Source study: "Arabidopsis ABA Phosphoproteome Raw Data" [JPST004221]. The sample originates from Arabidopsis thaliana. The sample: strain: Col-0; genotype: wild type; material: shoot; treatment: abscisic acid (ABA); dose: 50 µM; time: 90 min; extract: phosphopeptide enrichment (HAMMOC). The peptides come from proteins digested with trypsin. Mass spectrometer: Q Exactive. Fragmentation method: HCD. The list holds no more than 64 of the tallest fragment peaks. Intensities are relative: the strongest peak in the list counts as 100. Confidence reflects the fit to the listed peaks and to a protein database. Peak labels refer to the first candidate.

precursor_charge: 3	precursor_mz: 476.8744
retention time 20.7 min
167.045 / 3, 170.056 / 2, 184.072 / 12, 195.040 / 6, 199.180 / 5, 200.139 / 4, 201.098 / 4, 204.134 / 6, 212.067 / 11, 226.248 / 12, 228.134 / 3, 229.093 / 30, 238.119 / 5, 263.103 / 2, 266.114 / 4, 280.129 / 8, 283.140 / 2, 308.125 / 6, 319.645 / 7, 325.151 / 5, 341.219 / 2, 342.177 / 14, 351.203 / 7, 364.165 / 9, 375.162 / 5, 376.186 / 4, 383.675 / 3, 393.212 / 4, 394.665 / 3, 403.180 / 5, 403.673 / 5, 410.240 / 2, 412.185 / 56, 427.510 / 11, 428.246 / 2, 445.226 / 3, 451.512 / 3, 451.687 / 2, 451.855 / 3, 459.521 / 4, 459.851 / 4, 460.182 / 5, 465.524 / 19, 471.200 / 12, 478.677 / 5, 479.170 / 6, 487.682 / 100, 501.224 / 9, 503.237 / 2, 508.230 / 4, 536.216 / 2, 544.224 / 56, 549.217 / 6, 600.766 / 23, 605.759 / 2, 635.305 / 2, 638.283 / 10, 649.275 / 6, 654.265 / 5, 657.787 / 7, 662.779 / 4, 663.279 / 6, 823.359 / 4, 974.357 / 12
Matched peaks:
204.134  y2 +GK
364.165  y3 +C[Carbamidomethyl]
501.224  y4 +H
638.283  y5 +H
319.645  y5++
383.675  y6++ +Q
823.359  y7 +G
412.185  y7++
974.357  y8 +C[Trioxidation]
487.682  y8++
544.224  y9++ +I
600.766  y10++ +L
657.787  y11++ +N
229.093  b2 +NN
342.177  b3 +L
663.279  b6 +IC[Trioxidation]G
375.162  y6-NH3++
403.673  y7-NH3++
479.170  y8-NH3++
649.275  y11-NH3++
212.067  b2-NH3
325.151  b3-NH3
201.098  a2
471.200  p-NH3+++
200.139  internal NL-CO
228.134  internal NL
341.219  internal NLI
403.180  internal QHH
Plausible peptides:
- NNLIC[Trioxidation]GQHHC[Carbamidomethyl]GK (prob. 90%)
Modified residues: trioxidation on C5 and carbamidomethylation on C10 | Molecular formula: C55H89N21O20S2 | Mass error: -1.4 ppm | Intensity explained: 70% | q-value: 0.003 | Order not shown by the fragments: G11-K12